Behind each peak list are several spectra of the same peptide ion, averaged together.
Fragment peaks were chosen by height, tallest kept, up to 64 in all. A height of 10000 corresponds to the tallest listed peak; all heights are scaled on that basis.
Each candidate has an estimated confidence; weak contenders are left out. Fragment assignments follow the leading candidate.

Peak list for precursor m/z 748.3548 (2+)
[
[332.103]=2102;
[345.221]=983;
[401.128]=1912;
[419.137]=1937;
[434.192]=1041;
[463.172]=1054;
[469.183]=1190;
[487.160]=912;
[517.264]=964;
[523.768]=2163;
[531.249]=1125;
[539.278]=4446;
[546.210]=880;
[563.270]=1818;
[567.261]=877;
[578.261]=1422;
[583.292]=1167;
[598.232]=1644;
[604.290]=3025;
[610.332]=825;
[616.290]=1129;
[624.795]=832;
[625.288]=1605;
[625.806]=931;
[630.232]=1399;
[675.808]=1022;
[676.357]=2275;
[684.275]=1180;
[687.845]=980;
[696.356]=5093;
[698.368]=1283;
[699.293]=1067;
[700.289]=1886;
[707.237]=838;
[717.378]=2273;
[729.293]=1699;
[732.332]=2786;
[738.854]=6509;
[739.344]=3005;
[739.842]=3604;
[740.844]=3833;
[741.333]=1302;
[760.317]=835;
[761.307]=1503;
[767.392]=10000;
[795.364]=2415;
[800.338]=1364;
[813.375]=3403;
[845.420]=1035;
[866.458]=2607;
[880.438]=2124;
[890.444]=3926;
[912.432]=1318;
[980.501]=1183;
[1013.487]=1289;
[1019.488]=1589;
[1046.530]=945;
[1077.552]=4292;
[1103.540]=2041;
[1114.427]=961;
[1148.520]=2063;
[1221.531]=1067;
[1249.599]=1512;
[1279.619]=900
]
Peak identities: b3 332.103; y3 345.221; b4-H2O 401.128; b4 419.137; y10 2+ 539.278; b6 630.232; y6 696.356; b7 729.293; parent-H2O 2+ 739.344; parent-NH3 2+ 739.842; y7 767.392; b8 800.338; y8 866.458; y9 980.501; y10 1077.552; y12 1279.619
Ranked matches:
- TDDSPNVASTYGIR (99%)
Chemical formula: C62H98N18O25; Matched intensity: 37%; Bond coverage: 8 of 13; Stretches of unproven order: T1-D2, S9-Y11, G12-R14

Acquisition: Species sampled: Zea mays. The fragments were produced by CID.